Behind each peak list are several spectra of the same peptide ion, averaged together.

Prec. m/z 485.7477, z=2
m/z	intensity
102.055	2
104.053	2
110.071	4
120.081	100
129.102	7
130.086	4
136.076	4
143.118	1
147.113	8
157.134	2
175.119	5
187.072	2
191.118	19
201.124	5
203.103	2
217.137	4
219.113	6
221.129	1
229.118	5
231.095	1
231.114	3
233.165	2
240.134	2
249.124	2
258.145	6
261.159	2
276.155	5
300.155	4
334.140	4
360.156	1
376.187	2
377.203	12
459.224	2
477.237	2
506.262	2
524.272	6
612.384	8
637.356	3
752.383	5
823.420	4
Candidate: FADLFTEK
Match confidence: 0.99
Monoisotopic mass: 969.4807 Da | Intensity explained: 87% | From protein: Cysteine synthase A (cysK, P0ABK5) | Protein positions: 312-319 | Residues the ladder does not order: none
Ions assigned:
102.055 → immonium E
120.081 → immonium F
129.102 → y1-H2O
130.086 → y1-NH3
147.113 → y1
187.072 → internal-AD
191.118 → a2
201.124 → internal-DL-CO
203.103 → internal-TE-CO
219.113 → b2
221.129 → internal-FT-CO
229.118 → internal-DL
231.095 → internal-TE
231.114 → internal-FT-H2O
233.165 → internal-LF-CO
249.124 → internal-FT
258.145 → y2-H2O
261.159 → internal-LF
276.155 → y2
300.155 → internal-ADL
334.140 → b3
376.187 → internal-DLF
377.203 → y3
477.237 → parent-NH3++
506.262 → y4-H2O
524.272 → y4
637.356 → y5
752.383 → y6
823.420 → y7

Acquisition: The biological source of the sample is Escherichia coli. Fragmentation: HCD.